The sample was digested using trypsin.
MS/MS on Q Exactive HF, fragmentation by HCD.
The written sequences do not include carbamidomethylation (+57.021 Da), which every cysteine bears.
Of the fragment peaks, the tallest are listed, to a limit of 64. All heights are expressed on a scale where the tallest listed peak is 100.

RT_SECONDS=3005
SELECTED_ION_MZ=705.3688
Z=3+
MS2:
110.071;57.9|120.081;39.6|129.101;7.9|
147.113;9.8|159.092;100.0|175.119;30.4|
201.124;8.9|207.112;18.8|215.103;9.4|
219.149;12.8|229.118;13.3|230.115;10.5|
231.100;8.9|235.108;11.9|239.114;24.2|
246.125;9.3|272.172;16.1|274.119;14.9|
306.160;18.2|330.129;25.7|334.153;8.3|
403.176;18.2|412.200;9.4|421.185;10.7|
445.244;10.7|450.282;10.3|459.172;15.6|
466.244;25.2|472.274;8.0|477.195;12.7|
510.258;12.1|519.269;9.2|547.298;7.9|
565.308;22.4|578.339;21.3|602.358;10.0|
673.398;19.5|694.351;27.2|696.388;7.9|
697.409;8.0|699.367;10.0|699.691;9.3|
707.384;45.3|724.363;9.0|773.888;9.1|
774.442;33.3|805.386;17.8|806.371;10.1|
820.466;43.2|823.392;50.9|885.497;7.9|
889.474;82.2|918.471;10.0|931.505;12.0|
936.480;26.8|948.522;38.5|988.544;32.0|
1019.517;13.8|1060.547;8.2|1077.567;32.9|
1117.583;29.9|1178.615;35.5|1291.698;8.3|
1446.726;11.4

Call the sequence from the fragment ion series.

The precursor appears at m/z 705.3688 with charge 3+; its neutral mass is 2113.085 Da.

y-ion ladder, read starting at the C-terminus, from H2O plus a proton (19.018):
y1 175.119: +156.101 = R
y3 450.282: +275.163 = a gap consistent with F + K
y4 578.339: +128.057 = Q
y5 707.384: +129.045 = E
y6 820.466: +113.082 = L/I
y7 948.522: +128.056 = Q
y8 1077.567: +129.045 = E
y9 1178.615: +101.048 = T
y10 1291.698: +113.083 = L/I
Last y -> MH+ (whole peptide): 822.39 = unidentified residues

The b ions, taken from the N-terminus, build up from a proton (1.007):
b2 239.114: +238.107 = a gap consistent with H + T
b4 466.244: +227.130 = a gap consistent with A + R, or L/I + N, or Q + V
b5 565.308: +99.064 = V
b6 694.351: +129.043 = E
b7 823.392: +129.041 = E
b8 936.480: +113.088 = L/I

Together the steps give [238.107 Da][227.130 Da]VEELTEQLEQ[275.163 Da]R, with each open stretch written as its mass. L = Leu or Ile.

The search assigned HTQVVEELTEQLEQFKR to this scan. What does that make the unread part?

238.107: HT, 238.107 by calculation
227.130: QV, 227.127 by calculation
275.163: FK, 275.163 by calculation
Its calculated mass is 2113.080 Da, and the precursor gives 2113.085.

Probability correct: 99%
Annotation: 175.119 -> y1 | 450.282 -> y3 | 578.339 -> y4 | 707.384 -> y5 | 820.466 -> y6 | 948.522 -> y7 | 1077.567 -> y8 | 1178.615 -> y9 | 1291.698 -> y10 | 239.114 -> b2 | 466.244 -> b4 | 565.308 -> b5 | 694.351 -> b6 | 823.392 -> b7 | 412.200 -> b7(2+) | 936.480 -> b8 | 519.269 -> b9(2+) | 931.505 -> y7-NH3 | 1060.547 -> y8-NH3 | 547.298 -> b5-H2O | 805.386 -> b7-H2O | 806.371 -> b7-NH3 | 918.471 -> b8-H2O | 1019.517 -> b9-H2O | 510.258 -> b9-H2O(2+) | 699.367 -> p-H2O(3+) | 699.691 -> p-NH3(3+) | 201.124 -> VE-CO internal | 229.118 -> VE internal | 230.115 -> TQ internal | 231.100 -> TE internal | 110.071 -> imm H | 120.081 -> imm F
Further peaks fit a co-eluting peptide: FSWFVDDVEVNTATTKPR [z=3] - 235.108 -> b2 | 272.172 -> y2 | 421.185 -> b3 | 602.358 -> y5 | 673.398 -> y6 | 774.442 -> y7